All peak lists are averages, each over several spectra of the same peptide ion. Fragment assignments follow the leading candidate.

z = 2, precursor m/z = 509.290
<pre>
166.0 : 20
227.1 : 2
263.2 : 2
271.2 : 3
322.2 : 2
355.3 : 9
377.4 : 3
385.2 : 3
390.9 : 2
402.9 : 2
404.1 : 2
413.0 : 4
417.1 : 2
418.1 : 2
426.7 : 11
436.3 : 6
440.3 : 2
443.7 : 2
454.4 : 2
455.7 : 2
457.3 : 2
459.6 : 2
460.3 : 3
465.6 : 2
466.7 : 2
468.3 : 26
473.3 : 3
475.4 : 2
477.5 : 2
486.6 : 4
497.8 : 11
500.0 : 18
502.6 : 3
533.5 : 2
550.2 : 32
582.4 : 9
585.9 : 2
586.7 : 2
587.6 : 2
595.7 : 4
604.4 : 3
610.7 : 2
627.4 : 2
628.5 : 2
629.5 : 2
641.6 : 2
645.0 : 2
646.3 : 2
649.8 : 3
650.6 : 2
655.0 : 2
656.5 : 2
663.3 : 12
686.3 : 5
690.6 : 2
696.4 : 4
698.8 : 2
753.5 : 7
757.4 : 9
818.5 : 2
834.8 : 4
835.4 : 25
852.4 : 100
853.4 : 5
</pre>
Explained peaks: {"y1 +F": 166.0, "y4 +NGV": 436.3, "y5 +N": 550.2, "y6 +I": 663.3, "b3 +LIQ": 355.3, "b4 +I": 468.3, "b5 +N": 582.4, "b6 +N": 696.4, "b7 +G": 753.5, "b8 +V": 852.4, "b8-NH3": 835.4, "a4": 440.3, "p-H2O++": 500.0, "b8 iso1": 853.4}
Match: LIQINNGVF (confidence 0.99)
Mods: none
Formula: C47H76N12O13
Calculated monoisotopic mass: 1016.5655 Da
Protein match: Large ribosomal subunit protein uL30C (rpl701, O60143)
Residues: 116-124
Organism: Schizosaccharomyces pombe
Stretches of unproven order: L1-Q3

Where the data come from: The origin of the sample is Schizosaccharomyces pombe. Frag. method: CID. Fragment masses are of low resolution, good to about 0.5 m/z.